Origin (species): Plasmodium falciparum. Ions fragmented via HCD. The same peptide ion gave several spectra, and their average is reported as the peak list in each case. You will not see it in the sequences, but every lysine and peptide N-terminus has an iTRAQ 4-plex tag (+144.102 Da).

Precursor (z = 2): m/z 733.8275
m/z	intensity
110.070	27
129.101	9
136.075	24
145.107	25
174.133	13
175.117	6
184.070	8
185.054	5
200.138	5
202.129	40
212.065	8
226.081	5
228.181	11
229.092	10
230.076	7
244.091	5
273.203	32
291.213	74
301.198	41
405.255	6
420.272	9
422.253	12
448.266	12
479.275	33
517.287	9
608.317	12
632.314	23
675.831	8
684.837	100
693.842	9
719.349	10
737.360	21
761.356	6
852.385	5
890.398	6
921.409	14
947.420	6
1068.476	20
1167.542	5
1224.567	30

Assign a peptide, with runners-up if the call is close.
GVFS(ph)DEEGMK (prob. 0.99)

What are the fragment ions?
291.213  y1
422.253  y2
479.275  y3
608.317  y4
737.360  y5
852.385  y6
202.129  b1
301.198  b2
448.266  b3
719.349  y5-H2O
921.409  y7-H3PO4
1068.476  y8-H3PO4
1167.542  y9-H3PO4
517.287  b4-H3PO4
632.314  b5-H3PO4
761.356  b6-H3PO4
890.398  b7-H3PO4
947.420  b8-H3PO4
174.133  a1
273.203  a2
420.272  a3
684.837  precursor-H3PO4 2+
145.107  intact tag

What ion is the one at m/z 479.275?
The peak at m/z 479.275 belongs to y3, i.e. the last 3 residues (GMK), charge 1+.

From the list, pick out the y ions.
y1, y2, y3, y4, y5 and y6.

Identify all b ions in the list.
b1, b2 and b3.